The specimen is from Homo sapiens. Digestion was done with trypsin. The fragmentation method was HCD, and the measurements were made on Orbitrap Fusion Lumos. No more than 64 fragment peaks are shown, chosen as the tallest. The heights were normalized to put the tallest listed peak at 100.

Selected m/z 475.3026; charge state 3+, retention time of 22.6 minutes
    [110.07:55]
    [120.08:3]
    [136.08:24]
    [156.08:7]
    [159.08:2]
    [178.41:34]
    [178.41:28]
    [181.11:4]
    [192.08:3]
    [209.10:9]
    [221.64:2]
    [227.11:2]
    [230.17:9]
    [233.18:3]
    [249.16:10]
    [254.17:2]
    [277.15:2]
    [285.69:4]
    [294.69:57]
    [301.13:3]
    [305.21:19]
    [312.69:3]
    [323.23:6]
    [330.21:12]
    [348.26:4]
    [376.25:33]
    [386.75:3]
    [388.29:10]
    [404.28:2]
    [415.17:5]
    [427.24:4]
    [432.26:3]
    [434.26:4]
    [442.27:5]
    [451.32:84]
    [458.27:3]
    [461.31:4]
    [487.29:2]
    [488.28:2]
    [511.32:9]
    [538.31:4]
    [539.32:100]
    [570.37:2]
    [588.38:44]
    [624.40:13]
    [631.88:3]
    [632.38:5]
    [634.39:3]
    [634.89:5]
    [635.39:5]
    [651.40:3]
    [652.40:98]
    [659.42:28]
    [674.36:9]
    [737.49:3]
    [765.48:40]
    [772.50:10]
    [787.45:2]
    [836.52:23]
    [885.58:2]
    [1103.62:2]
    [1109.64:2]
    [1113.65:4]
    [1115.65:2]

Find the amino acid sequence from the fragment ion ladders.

Precursor (3+) at m/z 475.3026: neutral mass 1422.886 Da.

The y-ion series, read from the C-terminus, with a start of 19.018 (water plus a proton):
y1 451.32: +432.30 = K(+304.21)
y2 588.38: +137.06 = H
y3 659.42: +71.04 = A
y4 772.50: +113.08 = L/I
y5 885.58: +113.08 = L/I
Gap between the last y ion and the whole peptide (MH+): 538.31 = possibly A + Y, or F + S, or H + P, after taking off the terminal +304.21 (order not shown)

b series from the N-terminal end, starting value H+ (1.007):
b1 376.25: +375.24 = A with the terminal +304.21
b2 539.32: +163.07 = Y
b3 652.40: +113.08 = L/I
b4 765.48: +113.08 = L/I
b5 836.52: +71.04 = A
Whole peptide (MH+, less water) minus the last b ion: 569.36 = possibly H + K(+304.21) (order not shown)

Calculated mass 1422.884 Da; matched peptide (+304.21)-AYILAHK(+304.21). Note that the steps do not separate L from I.

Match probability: 0.99
Peak identities: H immonium = 110.07, Y immonium = 136.08, internal AH-CO = 181.11, internal AH = 209.10, internal YI-CO = 249.16, internal YI = 277.15, y2(2+) = 294.69, cleaved tag = 305.21, y3(2+) = 330.21, a1 = 348.26, b1 = 376.25, y4(2+) = 386.75, y1 = 451.32, b6(2+) = 487.29, a2 = 511.32, b2 = 539.32, y2-H2O = 570.37, y2 = 588.38, a3 = 624.40, b3-H2O = 634.39, b3 = 652.40, y3 = 659.42, a4 = 737.49, b4 = 765.48, y4 = 772.50, b5 = 836.52, y5 = 885.58